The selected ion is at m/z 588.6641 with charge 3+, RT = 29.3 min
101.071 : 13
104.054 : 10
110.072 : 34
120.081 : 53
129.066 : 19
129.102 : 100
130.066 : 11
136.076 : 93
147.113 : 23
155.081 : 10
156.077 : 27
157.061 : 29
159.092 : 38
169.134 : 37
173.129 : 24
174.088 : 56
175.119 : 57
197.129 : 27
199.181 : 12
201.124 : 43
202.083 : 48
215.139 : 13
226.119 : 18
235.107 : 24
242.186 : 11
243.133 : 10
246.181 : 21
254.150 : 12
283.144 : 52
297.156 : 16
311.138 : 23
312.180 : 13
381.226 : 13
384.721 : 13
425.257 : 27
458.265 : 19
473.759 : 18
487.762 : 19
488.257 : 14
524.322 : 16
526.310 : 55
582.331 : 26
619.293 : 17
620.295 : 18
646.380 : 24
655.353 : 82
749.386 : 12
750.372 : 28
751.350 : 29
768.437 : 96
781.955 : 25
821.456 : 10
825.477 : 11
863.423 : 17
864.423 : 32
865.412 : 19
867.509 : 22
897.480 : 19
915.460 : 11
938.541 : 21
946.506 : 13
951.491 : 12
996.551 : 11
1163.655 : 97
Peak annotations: 175.119 [y1+], 312.180 [y2+], 526.310 [y4+], 655.353 [y5+], 768.437 [y6+], 384.721 [y6++], 867.509 [y7+], 938.541 [y8+], 1163.655 [y10+], 582.331 [y10++], 646.380 [y11++], 781.955 [y14++], 825.477 [y15++], 202.083 [b2+], 897.480 [b9+], 996.551 [b10+], 174.088 [a2+], 197.129 [internal TI-H2O], 215.139 [internal TI], 226.119 [internal PQ], 242.186 [internal IK], 243.133 [internal IE], 297.156 [internal PQA], 101.071 [immonium Q], 110.072 [immonium H]
Rank 1: NSGTIKPQAVIETLHR (very high)
Molecular formula: C76H130N24O24; Calculated monoisotopic mass: 1762.9690 Da; Error: +0.8 ppm; Matched intensity: 45%; Observed mass: 1762.970 Da; Order not fixed by the main ion series: G3-I5, P7-Q8, T13-L14

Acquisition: Digestion of the proteins employed trypsin. Instrument used: Q Exactive.